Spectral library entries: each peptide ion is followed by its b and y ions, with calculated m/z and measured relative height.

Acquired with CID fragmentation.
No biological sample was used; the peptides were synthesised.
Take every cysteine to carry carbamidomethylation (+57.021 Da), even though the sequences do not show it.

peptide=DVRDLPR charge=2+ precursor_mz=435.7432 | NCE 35
175.119 (141) = y(1)
215.103 (33) = b(2)
250.645 (1) = y(4)^2
272.172 (164) = y(2)
300.161 (5) = b(5)^2
328.696 (202) = y(5)^2
348.687 (22) = b(6)^2
371.204 (386) = b(3)
378.230 (9999) = y(6)^2
385.256 (1472) = y(3)
486.231 (1283) = b(4)
500.283 (187) = y(4)
599.315 (240) = b(5)
656.384 (2) = y(5)
696.367 (60) = b(6)

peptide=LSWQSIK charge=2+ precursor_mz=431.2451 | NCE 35
147.113 (394) = y(1)
201.123 (2644) = b(2)
260.197 (167) = y(2)
331.187 (1401) = y(5)^2
347.229 (908) = y(3)
374.703 (218) = y(6)^2
387.203 (104) = b(3)
475.287 (1094) = y(4)
515.261 (357) = b(4)
602.293 (129) = b(5)
661.367 (9999) = y(5)
715.377 (280) = b(6)
748.399 (3257) = y(6)

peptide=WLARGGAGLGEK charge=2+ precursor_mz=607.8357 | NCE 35
276.155 (552) = y(2)
300.171 (657) = b(2)
316.174 (128) = y(7)^2
321.180 (34) = b(6)^2
333.177 (3286) = y(3)
356.698 (73) = b(7)^2
371.208 (360) = b(3)
385.209 (124) = b(8)^2
422.735 (199) = y(9)^2
446.261 (1049) = y(4)
458.254 (1154) = y(10)^2
470.262 (473) = b(10)^2
503.282 (1852) = y(5)
514.796 (1573) = y(11)^2
527.309 (2425) = b(4)
534.783 (1014) = b(11)^2
574.320 (483) = y(6)
584.330 (660) = b(5)
631.341 (245) = y(7)
641.352 (708) = b(6)
688.362 (2368) = y(8)
712.389 (2063) = b(7)
769.410 (3318) = b(8)
844.464 (894) = y(9)
882.494 (6742) = b(9)
915.501 (4502) = y(10)
939.516 (3972) = b(10)
1028.585 (655) = y(11)
1068.558 (9999) = b(11)

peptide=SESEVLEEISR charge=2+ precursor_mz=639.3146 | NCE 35
175.119 (3) = y(1)
217.082 (1254) = b(2)
262.151 (2312) = y(2)
304.114 (518) = b(3)
317.164 (64) = y(5)^2
375.235 (1850) = y(3)
423.240 (85) = y(7)^2
433.157 (884) = b(4)
504.278 (4611) = y(4)
531.277 (1158) = y(9)^2
532.225 (2993) = b(5)
595.799 (165) = y(10)^2
633.320 (3440) = y(5)
645.309 (599) = b(6)
746.404 (9999) = y(6)
774.352 (1695) = b(7)
845.473 (3676) = y(7)
903.394 (1265) = b(8)
974.515 (1273) = y(8)
1016.478 (2363) = b(9)
1061.547 (4597) = y(9)
1103.510 (1211) = b(10)
1190.590 (3) = y(10)

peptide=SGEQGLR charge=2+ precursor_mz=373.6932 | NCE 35
145.061 (2685) = b(2)
175.119 (2951) = y(1)
237.145 (144) = y(4)^2
274.103 (3235) = b(3)
288.203 (1138) = y(2)
301.666 (2131) = y(5)^2
330.177 (1054) = y(6)^2
345.224 (9999) = y(3)
402.162 (2087) = b(4)
459.183 (346) = b(5)
473.283 (9037) = y(4)
572.267 (995) = b(6)
602.326 (2929) = y(5)
659.347 (1020) = y(6)

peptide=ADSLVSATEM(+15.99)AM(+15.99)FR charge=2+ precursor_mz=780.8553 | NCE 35
274.103 (234) = b(3)
322.187 (1005) = y(2)
387.187 (566) = b(4)
459.196 (157) = y(7)^2
469.223 (1285) = y(3)
486.256 (2307) = b(5)
494.715 (54) = y(8)^2
538.231 (129) = y(9)^2
540.260 (1470) = y(4)
573.288 (643) = b(6)
587.765 (417) = y(10)^2
644.307 (1371) = y(11)^2
644.325 (1371) = b(7)
687.295 (2403) = y(5)
745.337 (696) = y(13)^2
745.373 (696) = b(8)
816.338 (2588) = y(6)
874.415 (432) = b(9)
917.386 (4848) = y(7)
988.423 (2834) = y(8)
1021.451 (619) = b(10)
1075.455 (9999) = y(9)
1092.488 (648) = b(11)
1174.523 (1698) = y(10)
1239.523 (888) = b(12)
1287.607 (15) = y(11)
1374.639 (12) = y(12)
1386.592 (468) = b(13)

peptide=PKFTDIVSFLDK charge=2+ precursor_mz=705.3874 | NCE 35
226.155 (1765) = b(2)
262.140 (792) = y(2)
373.223 (1509) = b(3)
375.224 (885) = y(3)
401.229 (155) = b(7)^2
411.242 (41) = y(7)^2
474.271 (785) = b(4)
518.279 (116) = b(9)^2
519.279 (135) = y(9)^2
522.292 (1338) = y(4)
589.298 (2732) = b(5)
609.324 (4074) = y(5)
632.335 (1597) = b(11)^2
656.861 (2373) = y(11)^2
708.393 (11) = y(6)
801.451 (3501) = b(7)
821.477 (4116) = y(7)
888.483 (1127) = b(8)
936.504 (2229) = y(8)
1035.551 (1290) = b(9)
1037.551 (3779) = y(9)
1148.635 (2019) = b(10)
1184.620 (9999) = y(10)
1263.662 (2763) = b(11)
1312.715 (133) = y(11)

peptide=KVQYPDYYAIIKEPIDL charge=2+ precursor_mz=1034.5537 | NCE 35
356.229 (146) = b(3)
360.213 (97) = y(3)
457.266 (3259) = y(4)
506.308 (12) = y(9)^2
519.293 (1482) = b(4)
529.253 (36) = b(8)^2
564.772 (218) = b(9)^2
586.308 (749) = y(5)
616.345 (101) = b(5)
621.314 (153) = b(10)^2
669.371 (60) = y(11)^2
677.856 (102) = b(11)^2
714.403 (3781) = y(6)
726.885 (42) = y(12)^2
731.372 (2744) = b(6)
741.903 (141) = b(12)^2
775.411 (185) = y(13)^2
806.424 (3398) = b(13)^2
827.487 (3159) = y(7)
854.951 (789) = b(14)^2
856.943 (177) = y(14)^2
894.436 (705) = b(7)
911.493 (2331) = b(15)^2
920.972 (315) = y(15)^2
940.571 (1136) = y(8)
969.006 (9999) = b(16)^2
970.506 (692) = y(16)^2
1011.608 (1384) = y(9)
1057.499 (1139) = b(8)
1128.536 (1775) = b(9)
1174.672 (853) = y(10)
1241.620 (4899) = b(10)
1337.735 (2878) = y(11)
1354.704 (6777) = b(11)
1452.762 (286) = y(12)
1482.799 (2663) = b(12)
1549.815 (4196) = y(13)
1611.842 (4389) = b(13)
1708.895 (28) = b(14)
1712.878 (1069) = y(14)
1821.979 (8) = b(15)
1840.937 (141) = y(15)
1940.005 (75) = y(16)

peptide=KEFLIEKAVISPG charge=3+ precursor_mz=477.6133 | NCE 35
173.092 (3003) = y(2)
203.110 (2) = b(3)^2
258.145 (62) = b(2)
260.124 (1662) = y(3)
316.194 (19) = b(5)^2
336.208 (5) = y(7)^2
373.208 (134) = y(4)
380.716 (66) = b(6)^2
400.729 (15) = y(8)^2
405.213 (86) = b(3)
444.763 (48) = b(7)^2
457.271 (15) = y(9)^2
472.277 (5) = y(5)
518.297 (397) = b(4)
529.816 (496) = b(9)^2
543.314 (28) = y(6)
586.358 (3586) = b(10)^2
629.874 (9999) = b(11)^2
631.381 (1278) = b(5)
651.869 (31) = y(12)^2
671.409 (54) = y(7)
678.400 (39) = b(12)^2
760.424 (649) = b(6)
800.451 (49) = y(8)
888.519 (13) = b(7)
1173.688 (1) = y(11)

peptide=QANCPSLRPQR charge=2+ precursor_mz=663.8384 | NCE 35
200.103 (403) = b(2)
303.178 (313) = y(2)
314.146 (3022) = b(3)
335.211 (182) = y(5)^2
400.230 (9999) = y(3)
427.254 (2207) = y(7)^2
464.227 (239) = b(8)^2
474.177 (984) = b(4)
507.269 (3554) = y(8)^2
556.331 (2090) = y(4)
564.291 (1454) = y(9)^2
571.229 (229) = b(5)
576.783 (3132) = b(10)^2
599.809 (2795) = y(10)^2
658.261 (142) = b(6)
669.415 (188) = y(5)
756.448 (306) = y(6)
771.345 (235) = b(7)
853.500 (2398) = y(7)
927.447 (6005) = b(8)
1013.531 (396) = y(8)
1024.499 (234) = b(9)
1127.574 (276) = y(9)
1152.558 (4895) = b(10)
1198.611 (557) = y(10)

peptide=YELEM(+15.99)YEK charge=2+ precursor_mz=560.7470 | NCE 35
276.155 (177) = y(2)
293.113 (4004) = b(2)
358.152 (29) = y(5)^2
406.197 (529) = b(3)
414.694 (342) = y(6)^2
439.219 (278) = y(3)
479.215 (27) = y(7)^2
535.240 (286) = b(4)
586.254 (768) = y(4)
682.275 (181) = b(5)
715.297 (2159) = y(5)
828.381 (9999) = y(6)
845.339 (138) = b(6)
957.423 (619) = y(7)
974.381 (640) = b(7)

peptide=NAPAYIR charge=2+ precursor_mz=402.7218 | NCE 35
175.119 (244) = y(1)
186.087 (2978) = b(2)
283.140 (109) = b(3)
288.203 (127) = y(2)
310.182 (9101) = y(5)^2
345.700 (367) = y(6)^2
354.177 (116) = b(4)
451.266 (157) = y(3)
517.241 (40) = b(5)
522.303 (204) = y(4)
619.356 (9999) = y(5)
630.325 (68) = b(6)
690.393 (274) = y(6)